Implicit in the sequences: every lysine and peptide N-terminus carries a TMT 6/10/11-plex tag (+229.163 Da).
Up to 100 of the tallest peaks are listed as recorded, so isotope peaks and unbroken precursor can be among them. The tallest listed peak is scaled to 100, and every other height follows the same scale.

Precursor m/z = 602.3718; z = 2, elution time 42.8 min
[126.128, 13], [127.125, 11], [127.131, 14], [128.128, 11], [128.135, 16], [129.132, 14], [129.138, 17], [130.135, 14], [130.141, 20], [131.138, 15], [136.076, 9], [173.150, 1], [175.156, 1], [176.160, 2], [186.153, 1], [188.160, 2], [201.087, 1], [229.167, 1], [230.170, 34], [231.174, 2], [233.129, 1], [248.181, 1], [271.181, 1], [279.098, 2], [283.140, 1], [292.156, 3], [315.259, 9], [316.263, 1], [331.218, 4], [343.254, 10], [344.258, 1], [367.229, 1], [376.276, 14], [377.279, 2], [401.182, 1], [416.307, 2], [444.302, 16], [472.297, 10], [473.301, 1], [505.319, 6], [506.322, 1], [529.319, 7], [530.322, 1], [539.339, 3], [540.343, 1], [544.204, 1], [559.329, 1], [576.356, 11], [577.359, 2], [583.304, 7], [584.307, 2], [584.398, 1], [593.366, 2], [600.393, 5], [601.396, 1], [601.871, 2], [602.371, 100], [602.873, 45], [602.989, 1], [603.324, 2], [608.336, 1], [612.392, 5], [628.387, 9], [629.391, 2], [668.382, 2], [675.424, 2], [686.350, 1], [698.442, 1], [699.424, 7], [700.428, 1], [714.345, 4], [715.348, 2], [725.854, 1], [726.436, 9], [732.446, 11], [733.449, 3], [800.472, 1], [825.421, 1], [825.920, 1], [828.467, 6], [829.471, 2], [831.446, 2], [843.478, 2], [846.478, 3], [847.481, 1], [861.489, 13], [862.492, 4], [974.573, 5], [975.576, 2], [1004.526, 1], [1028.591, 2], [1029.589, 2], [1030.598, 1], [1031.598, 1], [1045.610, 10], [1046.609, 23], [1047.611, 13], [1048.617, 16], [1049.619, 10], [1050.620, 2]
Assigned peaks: 376.276 -> y1 +K; 505.319 -> y2 +E; 576.356 -> y3 +A; 675.424 -> y4 +V; 732.446 -> y5 +G; 861.489 -> y6 +E; 343.254 -> b1 +I; 472.297 -> b2 +E; 529.319 -> b3 +G; 628.387 -> b4 +V; 699.424 -> b5 +A; 828.467 -> b6 +E; 559.329 -> y3-NH3; 843.478 -> y6-H2O; 315.259 -> a1; 444.302 -> a2; 600.393 -> a4; 800.472 -> a6; 593.366 -> precursor-H2O 2+; 602.371 -> precursor 2+; 201.087 -> internal-AE; 230.170 -> tag ion; 126.128 -> reporter; 127.125 -> reporter; 127.131 -> reporter; 128.128 -> reporter; 128.135 -> reporter; 129.132 -> reporter; 129.138 -> reporter; 130.135 -> reporter; 130.141 -> reporter; 131.138 -> reporter; 231.174 -> tag ion isotope; 316.263 -> a1 isotope; 344.258 -> b1 isotope; 377.279 -> y1 isotope; 473.301 -> b2 isotope; 506.322 -> y2 isotope; 530.322 -> b3 isotope; 577.359 -> y3 isotope; 601.396 -> a4 isotope; 602.873 -> precursor 2+ isotope; 629.391 -> b4 isotope; 700.428 -> b5 isotope; 733.449 -> y5 isotope; 829.471 -> b6 isotope; 862.492 -> y6 isotope
Potential peptides:
#1 IEGVAEK - near certain, 99%
Theoretical neutral mass: 1202.7276 Da | Precursor mass error: +1.2 ppm | Share of listed intensity explained: 74% | Bonds covered: 6 of 6 | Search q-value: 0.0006 | Species: Drosophila melanogaster | Order not fixed by the main ion series: none

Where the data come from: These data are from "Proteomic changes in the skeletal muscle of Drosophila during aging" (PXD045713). The biological source of the sample is Drosophila melanogaster. Sample details: run type: fraction series; strain: w1118; material: thorax (skeletal muscle), male; mixed conditions: age 1 week and 8 weeks; fraction: 14. Proteolysis: trypsin. Spectra were acquired by HCD fragmentation; the instrument was Orbitrap Fusion.